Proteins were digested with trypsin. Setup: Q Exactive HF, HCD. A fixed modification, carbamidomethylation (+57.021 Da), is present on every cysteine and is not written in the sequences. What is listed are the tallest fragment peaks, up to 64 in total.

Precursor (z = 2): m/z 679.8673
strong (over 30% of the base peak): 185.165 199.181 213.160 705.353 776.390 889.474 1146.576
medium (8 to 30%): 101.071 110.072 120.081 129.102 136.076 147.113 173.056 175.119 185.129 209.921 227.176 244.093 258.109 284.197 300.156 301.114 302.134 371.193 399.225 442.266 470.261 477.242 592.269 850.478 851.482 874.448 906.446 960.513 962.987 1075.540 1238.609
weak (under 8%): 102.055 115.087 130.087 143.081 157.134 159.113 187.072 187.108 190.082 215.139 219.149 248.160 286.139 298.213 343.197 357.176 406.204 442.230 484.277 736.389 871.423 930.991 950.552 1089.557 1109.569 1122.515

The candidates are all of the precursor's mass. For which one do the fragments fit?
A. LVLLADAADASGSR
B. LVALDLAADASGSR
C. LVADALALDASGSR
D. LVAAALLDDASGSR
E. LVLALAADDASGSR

C, i.e. LVADALALDASGSR. Matched b and y fragment ions: 6 for A, 8 for B, 14 for C, 8 for D and 6 for E.

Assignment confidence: 99%
Annotation:
- y1, 175.12
- y4, 406.20
- y5, 477.24
- y6, 592.27
- y7, 705.35
- y8, 776.39
- y9, 889.47
- y10, 960.51
- y11, 1075.54
- y12, 1146.58
- b2, 213.16
- b3, 284.20
- b4, 399.23
- b5, 470.26
- a2, 185.17
- a5, 442.27
- int(AL-CO), 157.13
- int(AL), 185.13
- int(AD), 187.07
- int(ADA), 258.11
- int(VAD), 286.14
- int(LAL), 298.21
- int(DAL), 300.16
- int(VADA), 357.18
- int(ADAL), 371.19